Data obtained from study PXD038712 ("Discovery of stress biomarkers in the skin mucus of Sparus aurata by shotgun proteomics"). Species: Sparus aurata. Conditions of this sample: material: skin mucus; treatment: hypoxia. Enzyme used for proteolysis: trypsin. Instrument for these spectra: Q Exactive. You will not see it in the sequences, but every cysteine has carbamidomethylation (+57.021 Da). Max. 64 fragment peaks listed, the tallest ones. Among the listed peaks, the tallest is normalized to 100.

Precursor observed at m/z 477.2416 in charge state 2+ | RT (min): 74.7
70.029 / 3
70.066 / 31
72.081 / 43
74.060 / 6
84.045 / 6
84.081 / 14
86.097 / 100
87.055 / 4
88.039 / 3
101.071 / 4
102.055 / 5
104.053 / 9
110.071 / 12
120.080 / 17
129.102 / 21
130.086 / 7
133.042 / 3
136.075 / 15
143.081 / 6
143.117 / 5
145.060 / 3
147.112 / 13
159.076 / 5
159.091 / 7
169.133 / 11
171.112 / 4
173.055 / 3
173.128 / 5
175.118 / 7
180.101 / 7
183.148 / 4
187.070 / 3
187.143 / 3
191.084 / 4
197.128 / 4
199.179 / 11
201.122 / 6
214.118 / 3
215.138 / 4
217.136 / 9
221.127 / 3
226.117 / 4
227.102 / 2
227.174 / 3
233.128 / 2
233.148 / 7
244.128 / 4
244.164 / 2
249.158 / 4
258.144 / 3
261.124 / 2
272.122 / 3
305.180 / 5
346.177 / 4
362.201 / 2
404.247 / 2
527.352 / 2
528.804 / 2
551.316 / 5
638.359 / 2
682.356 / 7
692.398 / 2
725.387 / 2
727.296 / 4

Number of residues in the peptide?
It contains 9 residues.

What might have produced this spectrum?
DGVMFVGTK (prob. 99%)

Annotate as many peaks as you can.
147.112 (y1); 305.180 (y3); 404.247 (y4); 551.316 (y5); 682.356 (y6); 173.055 (b2); 272.122 (b3); 129.102 (y1-18); 130.086 (y1-17); 88.039 (a1); 145.060 (a2); 244.128 (a3); 258.144 (internal-VGT); 72.081 (immonium V); 74.060 (immonium T); 84.081 (immonium K-17); 104.053 (immonium M); 120.080 (immonium F)

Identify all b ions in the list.
b2 and b3.